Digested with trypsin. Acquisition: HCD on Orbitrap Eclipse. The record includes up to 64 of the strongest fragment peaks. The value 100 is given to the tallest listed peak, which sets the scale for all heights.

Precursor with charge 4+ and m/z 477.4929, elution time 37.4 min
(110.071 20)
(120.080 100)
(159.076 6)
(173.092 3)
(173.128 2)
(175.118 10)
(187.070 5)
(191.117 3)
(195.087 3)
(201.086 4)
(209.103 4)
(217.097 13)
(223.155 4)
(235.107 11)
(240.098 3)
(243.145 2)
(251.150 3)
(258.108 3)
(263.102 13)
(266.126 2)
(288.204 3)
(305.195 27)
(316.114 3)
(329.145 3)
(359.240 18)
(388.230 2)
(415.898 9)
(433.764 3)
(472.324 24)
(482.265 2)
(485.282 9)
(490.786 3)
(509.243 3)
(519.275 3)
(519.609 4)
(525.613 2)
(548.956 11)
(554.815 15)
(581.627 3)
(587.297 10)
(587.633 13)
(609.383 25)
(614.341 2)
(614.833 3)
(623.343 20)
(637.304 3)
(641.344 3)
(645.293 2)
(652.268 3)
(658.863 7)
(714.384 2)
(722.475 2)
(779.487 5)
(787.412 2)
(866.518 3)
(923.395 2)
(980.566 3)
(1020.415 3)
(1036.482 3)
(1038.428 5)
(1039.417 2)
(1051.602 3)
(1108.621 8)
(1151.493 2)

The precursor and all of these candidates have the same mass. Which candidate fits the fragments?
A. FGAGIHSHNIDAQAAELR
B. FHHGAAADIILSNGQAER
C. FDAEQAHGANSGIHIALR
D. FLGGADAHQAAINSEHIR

FDAEQAHGANSGIHIALR, option C. Matched fragment ions of the b and y series: 4 for A, 2 for B, 22 for C and 4 for D.

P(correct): 99%
Peak identities: immonium H at 110.071 | immonium F at 120.080 | int DA-CO at 159.076 | int AE-CO at 173.092 | y1 at 175.118 | int DA at 187.070 | int HG at 195.087 | int AE at 201.086 | int AH at 209.103 | int IH-CO at 223.155 | a2 at 235.107 | int EQ-H2O at 240.098 | int IH at 251.150 | int EQ at 258.108 | b2 at 263.102 | int AHG at 266.126 | y2 at 288.204 | y5²⁺ at 305.195 | int DAE at 316.114 | int AEQ at 329.145 | y3 at 359.240 | y12³⁺ at 415.898 | y8²⁺ at 433.764 | y4 at 472.324 | y14³⁺ at 482.265 | y9²⁺ at 490.786 | y16³⁺ at 548.956 | y11²⁺ at 554.815 | y17³⁺ at 587.297 | y17³⁺ 13C at 587.633 | y5 at 609.383 | y12-H2O²⁺ at 614.341 | y12-NH3²⁺ at 614.833 | y12²⁺ at 623.343 | y13²⁺ at 658.863 | y14-NH3²⁺ at 714.384 | y7 at 779.487 | y15²⁺ at 787.412 | y8 at 866.518 | y9 at 980.566 | y10 at 1051.602 | y11 at 1108.621